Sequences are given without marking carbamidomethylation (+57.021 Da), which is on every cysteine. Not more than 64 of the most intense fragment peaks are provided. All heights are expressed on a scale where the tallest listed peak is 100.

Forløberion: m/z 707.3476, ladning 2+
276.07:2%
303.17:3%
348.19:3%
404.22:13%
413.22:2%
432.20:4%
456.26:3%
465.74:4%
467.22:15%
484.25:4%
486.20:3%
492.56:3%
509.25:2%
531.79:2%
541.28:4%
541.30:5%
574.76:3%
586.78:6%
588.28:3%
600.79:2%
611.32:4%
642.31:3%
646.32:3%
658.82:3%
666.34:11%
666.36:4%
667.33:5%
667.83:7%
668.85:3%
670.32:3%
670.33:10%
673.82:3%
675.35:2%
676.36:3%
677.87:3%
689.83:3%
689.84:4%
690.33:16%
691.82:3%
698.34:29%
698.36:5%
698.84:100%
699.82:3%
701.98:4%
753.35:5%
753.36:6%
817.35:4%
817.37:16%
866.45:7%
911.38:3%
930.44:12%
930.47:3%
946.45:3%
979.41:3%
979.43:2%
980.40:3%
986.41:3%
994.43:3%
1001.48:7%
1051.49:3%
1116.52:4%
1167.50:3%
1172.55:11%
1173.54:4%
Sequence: QIGNAIM(+15.99)EHTGAR
Certainty: 99%
Modified residues: oxidation on M7 | Chemical formula: C57H96N20O20S | Precursor error: -1.7 ppm | Share of listed intensity explained: 58% | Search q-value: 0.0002 | Protein: GTP cyclohydrolase 1 (folE, A0ABY6HWY0) | Residues: 118-130 | Protein's organism: Candidatus Lokiarchaeum
Identified fragments:
404.22 y4
413.22 b4
465.74 y8 2+
467.22 b5-NH3
484.25 b5
541.28 y5
586.78 y11 2+
670.33 y6
675.35 p-CH4SO 2+
698.34 p-H2O 2+
698.84 p-NH3 2+
753.36 y7-CH4SO
817.37 y7
866.45 y8-CH4SO
930.44 y8
1001.48 y9
1172.55 y11

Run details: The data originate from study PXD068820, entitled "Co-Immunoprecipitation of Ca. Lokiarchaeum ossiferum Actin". The analysed material came from Candidatus Lokiarchaeum ossiferum. Sample details: material: formaldehyde-crosslinked cell lysate; treatment: anti-Lokiactin antibody pull-down; extract: immunoprecipitation, on-bead digest. enzyme=trypsin. The instrument in this experiment was timsTOF HT.